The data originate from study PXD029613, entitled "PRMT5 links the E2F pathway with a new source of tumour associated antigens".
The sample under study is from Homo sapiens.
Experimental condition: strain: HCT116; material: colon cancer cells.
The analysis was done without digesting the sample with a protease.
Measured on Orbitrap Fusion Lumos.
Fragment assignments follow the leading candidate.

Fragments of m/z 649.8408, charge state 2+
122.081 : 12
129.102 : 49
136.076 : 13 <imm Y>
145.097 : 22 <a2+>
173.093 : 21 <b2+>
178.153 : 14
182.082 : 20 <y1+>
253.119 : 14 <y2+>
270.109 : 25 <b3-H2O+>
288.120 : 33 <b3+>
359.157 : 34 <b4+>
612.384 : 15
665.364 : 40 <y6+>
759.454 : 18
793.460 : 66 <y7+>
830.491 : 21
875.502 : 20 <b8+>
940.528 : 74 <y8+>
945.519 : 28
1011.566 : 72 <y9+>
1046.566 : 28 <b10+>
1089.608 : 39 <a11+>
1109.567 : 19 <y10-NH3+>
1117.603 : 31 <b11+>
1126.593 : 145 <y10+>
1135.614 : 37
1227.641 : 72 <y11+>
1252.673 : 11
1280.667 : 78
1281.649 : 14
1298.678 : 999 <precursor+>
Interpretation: ATDAFKKIGNAY
Confidence: confident
From protein: DnaJ homolog subfamily B member 14 (DNAJB14, Q8TBM8)
Position in protein: 145-156
Protein's organism: Homo sapiens
Order not fixed by the main ion series: K7-I8, G9-N10